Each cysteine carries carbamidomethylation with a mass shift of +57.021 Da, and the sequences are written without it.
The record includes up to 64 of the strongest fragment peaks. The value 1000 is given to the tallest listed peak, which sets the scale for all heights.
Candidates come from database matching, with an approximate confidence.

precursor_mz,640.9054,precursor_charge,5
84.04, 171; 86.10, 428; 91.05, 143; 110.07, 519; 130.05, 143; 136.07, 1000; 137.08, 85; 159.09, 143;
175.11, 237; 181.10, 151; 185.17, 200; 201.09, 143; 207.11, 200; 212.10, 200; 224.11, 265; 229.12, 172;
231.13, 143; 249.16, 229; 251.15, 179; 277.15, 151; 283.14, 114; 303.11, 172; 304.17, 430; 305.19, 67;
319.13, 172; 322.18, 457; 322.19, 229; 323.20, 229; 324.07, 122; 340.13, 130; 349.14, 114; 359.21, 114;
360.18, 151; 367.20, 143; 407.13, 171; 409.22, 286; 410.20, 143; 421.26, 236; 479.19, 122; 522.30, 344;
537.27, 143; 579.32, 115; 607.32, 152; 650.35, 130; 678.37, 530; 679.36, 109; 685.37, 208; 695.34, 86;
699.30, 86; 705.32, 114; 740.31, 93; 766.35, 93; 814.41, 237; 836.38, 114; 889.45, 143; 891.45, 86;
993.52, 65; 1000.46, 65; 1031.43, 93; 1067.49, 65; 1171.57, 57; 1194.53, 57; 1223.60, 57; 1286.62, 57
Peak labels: 86.10: immonium L/I, 110.07: immonium H, 159.09: immonium W, 304.17: b(3)-H2O, 322.19: b(3), 409.22: y(3), 421.26: b(4), 522.30: y(4), 607.32: b(6), 678.37: b(7), 685.37: y(5), 814.41: y(6), 889.45: b(9), 1171.57: y(9)
Sequence: ALHVGEAPNMIVCWGGHSINENEYLYAR [90%]
Modified residues: only the fixed ones
Chemical formula: C141H210N40O42S2
Precursor error: -1.9 ppm
Explained intensity: 33%
Bond coverage: 10 of 27
Order taken from the database: A1-H3, G5-E6, P8-N9, M10-I19, N20-N22, Y26-R28

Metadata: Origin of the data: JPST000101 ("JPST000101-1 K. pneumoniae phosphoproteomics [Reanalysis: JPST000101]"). The biological material was derived from Klebsiella pneumoniae. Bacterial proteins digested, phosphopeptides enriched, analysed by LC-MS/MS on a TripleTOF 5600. Experimental condition: extract: phosphopeptide enrichment. Proteins were proteolysed with trypsin. Spectrometer: TripleTOF 5600.